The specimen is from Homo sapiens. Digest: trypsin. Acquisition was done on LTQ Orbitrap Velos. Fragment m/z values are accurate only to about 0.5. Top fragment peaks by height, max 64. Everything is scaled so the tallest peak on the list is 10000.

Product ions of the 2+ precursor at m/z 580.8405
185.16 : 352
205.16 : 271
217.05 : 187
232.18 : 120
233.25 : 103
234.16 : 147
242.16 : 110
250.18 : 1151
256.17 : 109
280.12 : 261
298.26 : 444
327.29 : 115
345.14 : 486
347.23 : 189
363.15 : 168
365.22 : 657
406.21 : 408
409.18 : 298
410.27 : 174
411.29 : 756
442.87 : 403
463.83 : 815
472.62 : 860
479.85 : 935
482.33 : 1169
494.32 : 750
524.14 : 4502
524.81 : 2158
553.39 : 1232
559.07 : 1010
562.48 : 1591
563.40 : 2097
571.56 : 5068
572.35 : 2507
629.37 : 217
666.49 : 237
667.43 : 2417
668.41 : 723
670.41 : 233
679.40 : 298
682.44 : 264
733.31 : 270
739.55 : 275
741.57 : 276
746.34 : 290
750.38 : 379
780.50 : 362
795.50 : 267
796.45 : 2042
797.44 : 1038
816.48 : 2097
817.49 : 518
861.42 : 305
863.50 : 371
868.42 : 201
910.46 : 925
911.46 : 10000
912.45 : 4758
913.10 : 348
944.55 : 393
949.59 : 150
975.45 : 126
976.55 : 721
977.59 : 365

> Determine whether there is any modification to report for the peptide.
Reportable modification: yes; a heavy SILAC label on K2 and a heavy SILAC label on R10.

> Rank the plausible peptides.
LK[+8.0142]DENAALIR[+10.0083] (99%)

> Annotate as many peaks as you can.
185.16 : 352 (y1)
205.16 : 271 (?)
217.05 : 187 (?)
232.18 : 120 (b2-18)
233.25 : 103 (?)
234.16 : 147 (?)
242.16 : 110 (?)
250.18 : 1151 (b2)
256.17 : 109 (?)
280.12 : 261 (y2-18)
298.26 : 444 (y2)
327.29 : 115 (?)
345.14 : 486 (?)
347.23 : 189 (b3-18)
363.15 : 168 (?)
365.22 : 657 (b3)
406.21 : 408 (?)
409.18 : 298 (?)
410.27 : 174 (?)
411.29 : 756 (y3)
442.87 : 403 (?)
463.83 : 815 (?)
472.62 : 860 (?)
479.85 : 935 (?)
482.33 : 1169 (y4)
494.32 : 750 (b4)
524.14 : 4502 (y9^2)
524.81 : 2158 (?)
553.39 : 1232 (y5)
559.07 : 1010 (?)
562.48 : 1591 (?)
563.40 : 2097 (?)
571.56 : 5068 (precursor-18^2)
572.35 : 2507 (?)
629.37 : 217 (?)
666.49 : 237 (?)
667.43 : 2417 (y6)
668.41 : 723 (y6 isotope)
670.41 : 233 (?)
679.40 : 298 (b6)
682.44 : 264 (?)
733.31 : 270 (b7-17)
739.55 : 275 (?)
741.57 : 276 (?)
746.34 : 290 (?)
750.38 : 379 (b7)
780.50 : 362 (?)
795.50 : 267 (?)
796.45 : 2042 (y7)
797.44 : 1038 (y7 isotope)
816.48 : 2097 (?)
817.49 : 518 (?)
861.42 : 305 (?)
863.50 : 371 (b8)
868.42 : 201 (?)
910.46 : 925 (?)
911.46 : 10000 (y8)
912.45 : 4758 (y8 isotope)
913.10 : 348 (?)
944.55 : 393 (?)
949.59 : 150 (?)
975.45 : 126 (?)
976.55 : 721 (b9)
977.59 : 365 (b9 isotope)

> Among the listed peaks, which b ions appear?
b2, b3, b4, b6, b7, b8 and b9.